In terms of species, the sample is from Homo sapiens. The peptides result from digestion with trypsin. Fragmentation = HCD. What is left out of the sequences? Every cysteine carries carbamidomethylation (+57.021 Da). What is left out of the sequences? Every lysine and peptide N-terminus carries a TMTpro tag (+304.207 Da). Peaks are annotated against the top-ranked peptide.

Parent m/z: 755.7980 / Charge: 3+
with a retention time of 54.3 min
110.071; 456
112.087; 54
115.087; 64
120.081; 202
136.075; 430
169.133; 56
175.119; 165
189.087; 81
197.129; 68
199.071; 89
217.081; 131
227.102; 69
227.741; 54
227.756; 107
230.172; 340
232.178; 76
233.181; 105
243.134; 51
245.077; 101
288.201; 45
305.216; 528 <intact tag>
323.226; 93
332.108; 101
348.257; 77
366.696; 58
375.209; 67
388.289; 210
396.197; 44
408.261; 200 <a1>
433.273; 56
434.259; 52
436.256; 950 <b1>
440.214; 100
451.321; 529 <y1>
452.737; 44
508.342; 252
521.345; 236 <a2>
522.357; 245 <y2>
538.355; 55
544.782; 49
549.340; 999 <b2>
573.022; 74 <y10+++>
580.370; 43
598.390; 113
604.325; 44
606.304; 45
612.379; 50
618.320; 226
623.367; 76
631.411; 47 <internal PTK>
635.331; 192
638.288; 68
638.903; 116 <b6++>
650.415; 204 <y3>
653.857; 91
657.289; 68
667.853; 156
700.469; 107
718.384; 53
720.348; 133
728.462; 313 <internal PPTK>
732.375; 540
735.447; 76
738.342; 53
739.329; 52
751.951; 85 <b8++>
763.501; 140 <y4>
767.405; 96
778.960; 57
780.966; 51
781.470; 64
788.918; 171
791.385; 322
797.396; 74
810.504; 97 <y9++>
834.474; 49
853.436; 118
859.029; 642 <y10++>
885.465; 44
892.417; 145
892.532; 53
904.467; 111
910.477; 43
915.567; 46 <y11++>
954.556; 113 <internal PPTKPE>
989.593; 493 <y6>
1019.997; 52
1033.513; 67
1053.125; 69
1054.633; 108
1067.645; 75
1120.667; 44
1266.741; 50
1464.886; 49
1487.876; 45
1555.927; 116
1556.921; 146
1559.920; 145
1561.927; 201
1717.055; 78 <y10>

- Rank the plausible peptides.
  MIPPTKPEIQAK (confidence 99%)